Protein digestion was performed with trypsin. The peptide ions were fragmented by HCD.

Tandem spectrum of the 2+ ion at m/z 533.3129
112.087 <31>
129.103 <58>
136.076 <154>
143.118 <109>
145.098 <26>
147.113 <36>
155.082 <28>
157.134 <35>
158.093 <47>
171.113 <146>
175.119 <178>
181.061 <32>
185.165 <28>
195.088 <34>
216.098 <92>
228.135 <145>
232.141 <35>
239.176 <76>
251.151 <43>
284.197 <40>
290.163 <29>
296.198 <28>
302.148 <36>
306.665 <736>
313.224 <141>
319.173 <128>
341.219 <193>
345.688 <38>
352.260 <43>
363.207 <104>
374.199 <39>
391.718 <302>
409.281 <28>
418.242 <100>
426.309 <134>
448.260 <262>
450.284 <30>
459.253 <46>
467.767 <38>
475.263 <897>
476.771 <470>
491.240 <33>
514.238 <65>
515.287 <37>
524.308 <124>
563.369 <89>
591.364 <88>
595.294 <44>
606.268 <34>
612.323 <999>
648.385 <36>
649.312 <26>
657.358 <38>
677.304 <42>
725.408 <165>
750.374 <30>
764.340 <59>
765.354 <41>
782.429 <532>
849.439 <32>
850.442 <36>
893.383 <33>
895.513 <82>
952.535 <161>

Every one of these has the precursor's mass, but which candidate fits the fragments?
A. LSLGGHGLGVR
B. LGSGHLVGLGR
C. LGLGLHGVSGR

Answer: C

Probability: 99%
Matched peaks:
112.087  imm(R-NH3)
143.118  a2
158.093  y1-NH3
171.113  b2
175.119  y1
195.088  internal HG
228.135  internal GLG
232.141  y2
251.151  internal LH
284.197  b3
302.148  y3-NH3
306.665  y6++
313.224  a4
319.173  y3
341.219  b4
363.207  y7++
391.718  y8++
418.242  y4
448.260  y9++
467.767  y10-H2O++
475.263  y5
476.771  y10++
524.308  precursor-H2O++
563.369  a6
591.364  b6
595.294  y6-NH3
612.323  y6
648.385  b7
725.408  y7
782.429  y8
895.513  y9
952.535  y10